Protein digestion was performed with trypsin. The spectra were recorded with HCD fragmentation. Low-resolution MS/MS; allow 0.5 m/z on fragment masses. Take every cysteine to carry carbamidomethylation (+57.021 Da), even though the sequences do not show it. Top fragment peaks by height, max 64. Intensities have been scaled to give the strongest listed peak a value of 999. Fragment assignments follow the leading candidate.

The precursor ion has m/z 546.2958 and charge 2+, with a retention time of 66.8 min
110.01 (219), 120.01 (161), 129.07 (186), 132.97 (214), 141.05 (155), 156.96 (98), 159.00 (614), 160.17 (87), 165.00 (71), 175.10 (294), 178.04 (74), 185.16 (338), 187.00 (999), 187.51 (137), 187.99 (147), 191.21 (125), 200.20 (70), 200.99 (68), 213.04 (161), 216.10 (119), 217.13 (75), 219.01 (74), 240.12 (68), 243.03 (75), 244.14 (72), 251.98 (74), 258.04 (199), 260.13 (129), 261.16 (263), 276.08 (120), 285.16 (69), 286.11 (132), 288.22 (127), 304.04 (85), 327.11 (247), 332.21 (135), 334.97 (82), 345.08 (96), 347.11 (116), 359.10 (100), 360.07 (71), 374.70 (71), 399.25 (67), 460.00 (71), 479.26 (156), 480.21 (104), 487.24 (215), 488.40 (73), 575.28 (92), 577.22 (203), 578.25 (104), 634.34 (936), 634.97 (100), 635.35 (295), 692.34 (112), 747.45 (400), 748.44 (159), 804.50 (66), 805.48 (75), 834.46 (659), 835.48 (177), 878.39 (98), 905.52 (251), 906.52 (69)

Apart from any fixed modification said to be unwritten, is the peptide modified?
Nope.

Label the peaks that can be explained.
175.10 y1, 288.22 y2, 359.10 y3, 487.24 y4, 634.34 y5, 747.45 y6, 834.46 y7, 905.52 y8, 187.00 b2, 258.04 b3, 345.08 b4, 804.50 b8, 240.12 b3-H2O, 327.11 b4-H2O, 159.00 a2, 120.01 immonium F, 488.40 y4 M+1, 748.44 y6 M+1, 835.48 y7 M+1, 906.52 y8 M+1

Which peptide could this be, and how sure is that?
1) DAASIFQALR - very strong, 99%

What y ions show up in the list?
y1, y2, y3, y4, y5, y6, y7 and y8.